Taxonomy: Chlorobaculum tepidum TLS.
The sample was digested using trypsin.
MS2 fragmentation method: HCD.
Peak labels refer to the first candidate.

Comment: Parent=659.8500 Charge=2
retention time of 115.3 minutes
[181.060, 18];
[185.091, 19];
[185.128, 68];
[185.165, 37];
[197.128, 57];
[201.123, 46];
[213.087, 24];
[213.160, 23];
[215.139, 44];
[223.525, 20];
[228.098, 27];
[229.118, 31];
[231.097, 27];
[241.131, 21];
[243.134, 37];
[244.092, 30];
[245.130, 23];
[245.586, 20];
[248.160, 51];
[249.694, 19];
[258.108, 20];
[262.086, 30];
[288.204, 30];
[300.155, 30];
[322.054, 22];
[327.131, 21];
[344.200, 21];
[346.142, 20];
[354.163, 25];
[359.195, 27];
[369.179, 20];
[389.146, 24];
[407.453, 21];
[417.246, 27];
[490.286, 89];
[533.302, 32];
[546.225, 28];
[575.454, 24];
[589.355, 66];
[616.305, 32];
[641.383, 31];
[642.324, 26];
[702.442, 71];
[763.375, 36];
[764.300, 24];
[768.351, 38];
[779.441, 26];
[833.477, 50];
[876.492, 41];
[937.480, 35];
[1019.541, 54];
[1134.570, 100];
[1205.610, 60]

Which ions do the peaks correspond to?
248.160 [y2 +TK], 490.286 [y4 +LE], 589.355 [y5 +V], 702.442 [y6 +L], 833.477 [y7 +M], 417.246 [y7 2+], 1019.541 [y9 +GE], 1134.570 [y10 +D], 1205.610 [y11 +A], 185.128 [b2 +LA], 300.155 [b3 +D], 359.195 [y3-H2O], 244.092 [int ADG], 344.200 [int MLV]

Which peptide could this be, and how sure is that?
LADGEMLVLETK
Confidence in the match: 99%
Also possible: none found

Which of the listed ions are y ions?
y2, y4, y5, y6, y7, y9, y10 and y11.